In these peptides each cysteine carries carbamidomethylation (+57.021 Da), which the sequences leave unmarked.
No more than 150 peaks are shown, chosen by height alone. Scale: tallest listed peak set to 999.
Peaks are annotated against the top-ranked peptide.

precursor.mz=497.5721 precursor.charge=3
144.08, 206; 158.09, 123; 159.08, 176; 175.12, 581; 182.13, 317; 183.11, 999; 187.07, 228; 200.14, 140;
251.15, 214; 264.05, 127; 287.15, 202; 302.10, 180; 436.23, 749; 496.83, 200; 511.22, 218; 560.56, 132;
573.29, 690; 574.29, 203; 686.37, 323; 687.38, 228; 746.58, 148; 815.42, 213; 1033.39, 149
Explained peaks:
158.09,y1-17
159.08,DA-28 internal
175.12,y1
187.07,DA internal
200.14,a2
251.15,LH internal
287.15,y4^2
302.10,DAD internal
436.23,y3
573.29,y4
574.29,y4 isotope
686.37,y5
687.38,y5 isotope
815.42,y6
Candidate: QVDADFELHNFR, 90%
Theoretical neutral mass: 1489.6950 Da | Precursor error: -0.3 ppm | Matched intensity: 63% | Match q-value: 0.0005 | Source protein: Protein DDI1 homolog 2 (DDI2, Q5TDH0) | Species: Homo sapiens | Precursor neutral mass: 1489.694 Da | Order not fixed by the main ion series: Q1-F6, N10-F11

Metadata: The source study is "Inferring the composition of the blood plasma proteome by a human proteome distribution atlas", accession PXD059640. The sample material stems from Homo sapiens. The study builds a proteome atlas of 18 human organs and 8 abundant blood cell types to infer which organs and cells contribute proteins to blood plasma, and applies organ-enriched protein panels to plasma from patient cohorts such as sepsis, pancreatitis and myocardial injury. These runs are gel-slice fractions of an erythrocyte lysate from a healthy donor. The digesting enzyme was trypsin. Acquisition details: instrument Q Exactive, fragmentation HCD.